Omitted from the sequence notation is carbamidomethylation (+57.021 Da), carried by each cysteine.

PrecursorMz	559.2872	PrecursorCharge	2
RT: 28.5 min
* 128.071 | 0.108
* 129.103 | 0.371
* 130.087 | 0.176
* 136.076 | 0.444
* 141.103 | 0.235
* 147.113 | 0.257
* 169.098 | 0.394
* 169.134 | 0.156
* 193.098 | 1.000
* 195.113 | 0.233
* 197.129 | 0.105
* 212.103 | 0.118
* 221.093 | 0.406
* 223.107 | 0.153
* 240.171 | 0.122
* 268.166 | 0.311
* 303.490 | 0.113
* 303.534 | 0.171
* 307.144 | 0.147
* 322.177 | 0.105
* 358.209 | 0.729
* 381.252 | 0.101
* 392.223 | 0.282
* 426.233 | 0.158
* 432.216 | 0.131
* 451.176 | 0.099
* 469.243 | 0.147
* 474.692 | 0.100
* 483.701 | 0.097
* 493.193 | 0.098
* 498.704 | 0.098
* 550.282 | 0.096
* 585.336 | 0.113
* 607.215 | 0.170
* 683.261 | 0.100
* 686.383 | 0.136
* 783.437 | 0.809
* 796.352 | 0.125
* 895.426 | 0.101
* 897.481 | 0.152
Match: GYNPTVQPNK
Confidence in the match: 99%
Modifications: none | Molecular formula: C49H76N14O16 | Precursor error: +3.1 ppm | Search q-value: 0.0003 | Order not shown by the fragments: G1-Y2, V6-Q7, P8-N9
Peak identities: 129.103 = y1-H2O | 130.087 = y1-NH3 | 136.076 = Imm-Y | 147.113 = y1 | 193.098 = a2 | 212.103 = internal NP | 221.093 = b2 | 307.144 = a3 | 358.209 = y3 | 392.223 = y7++ | 426.233 = internal PTVQ | 469.243 = y4-NH3 | 550.282 = prec-H2O++ | 585.336 = y5 | 686.383 = y6 | 783.437 = y7 | 897.481 = y8

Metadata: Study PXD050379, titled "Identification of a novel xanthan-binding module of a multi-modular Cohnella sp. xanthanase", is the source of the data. Sample organism: Cohnella sp. Sample conditions: strain: 56 VKM B-36720; genome: JAZDQE000000000; material: culture supernatant (secretome); extract: in-gel tryptic digest. Proteins were proteolysed with trypsin. The instrument was Q Exactive HF, and the fragmentation method was HCD.